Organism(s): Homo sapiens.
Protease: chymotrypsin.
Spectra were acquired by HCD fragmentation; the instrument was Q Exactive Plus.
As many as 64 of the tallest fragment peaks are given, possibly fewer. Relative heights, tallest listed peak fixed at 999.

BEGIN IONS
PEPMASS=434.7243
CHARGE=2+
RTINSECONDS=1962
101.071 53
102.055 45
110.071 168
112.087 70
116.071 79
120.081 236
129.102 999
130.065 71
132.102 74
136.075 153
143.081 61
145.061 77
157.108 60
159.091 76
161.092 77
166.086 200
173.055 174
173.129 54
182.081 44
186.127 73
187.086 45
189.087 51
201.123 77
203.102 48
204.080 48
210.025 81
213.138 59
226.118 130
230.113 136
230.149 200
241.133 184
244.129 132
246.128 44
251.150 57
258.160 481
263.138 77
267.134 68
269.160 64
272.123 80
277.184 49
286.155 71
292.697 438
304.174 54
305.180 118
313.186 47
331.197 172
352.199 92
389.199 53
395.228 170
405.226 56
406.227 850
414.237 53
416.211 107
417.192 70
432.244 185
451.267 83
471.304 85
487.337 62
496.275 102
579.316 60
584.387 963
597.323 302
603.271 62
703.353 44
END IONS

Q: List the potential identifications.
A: DGVTTKTF (very strong, 99%)

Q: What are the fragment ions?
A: 120.081 Imm-F, 145.061 a2, 166.086 y1, 173.055 b2, 244.129 a3, 267.134 y2, 272.123 b3, 395.228 y3, 496.275 y4, 579.316 y5-18, 597.323 y5

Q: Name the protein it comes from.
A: Protein kinase C beta type (PRKCB, P05771), residues 494 to 501.

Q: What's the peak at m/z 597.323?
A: The ion at m/z 597.323 is y5, corresponding to the last 5 residues (TTKTF), charge 1+.

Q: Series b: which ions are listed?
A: b2 and b3.